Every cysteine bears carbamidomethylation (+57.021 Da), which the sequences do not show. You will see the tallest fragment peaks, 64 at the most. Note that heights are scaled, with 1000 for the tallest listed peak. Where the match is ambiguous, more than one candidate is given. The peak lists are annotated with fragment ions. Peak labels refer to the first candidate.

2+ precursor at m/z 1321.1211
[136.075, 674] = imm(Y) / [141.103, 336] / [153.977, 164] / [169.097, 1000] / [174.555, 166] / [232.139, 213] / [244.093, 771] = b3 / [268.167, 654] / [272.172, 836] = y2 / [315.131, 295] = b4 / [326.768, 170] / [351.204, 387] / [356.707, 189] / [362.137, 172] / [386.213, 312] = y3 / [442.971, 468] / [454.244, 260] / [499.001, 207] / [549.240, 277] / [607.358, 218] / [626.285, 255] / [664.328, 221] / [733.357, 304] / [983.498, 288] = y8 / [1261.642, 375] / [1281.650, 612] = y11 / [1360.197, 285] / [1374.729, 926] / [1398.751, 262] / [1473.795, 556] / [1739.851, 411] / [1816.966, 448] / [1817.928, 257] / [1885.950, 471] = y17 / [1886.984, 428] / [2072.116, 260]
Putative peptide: DGAAYYDFSAEAVANLFSSYINPR
Confidence: fairly confident, 90%
Modified residues: none | Formula: C120H169N29O39 | Theoretical neutral mass: 2640.2132 Da | Precursor mass error: +5.5 ppm | Bonds covered: 7 of 23 | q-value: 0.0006 | Precursor neutral mass: 2640.228 Da

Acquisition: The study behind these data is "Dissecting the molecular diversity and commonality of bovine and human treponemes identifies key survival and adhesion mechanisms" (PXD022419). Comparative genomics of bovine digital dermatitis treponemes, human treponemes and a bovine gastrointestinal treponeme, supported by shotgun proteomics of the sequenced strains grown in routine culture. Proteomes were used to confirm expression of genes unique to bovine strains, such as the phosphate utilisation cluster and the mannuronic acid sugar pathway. Sample conditions: material: cell pellet. Digest: trypsin. Instrument of acquisition: Q Exactive.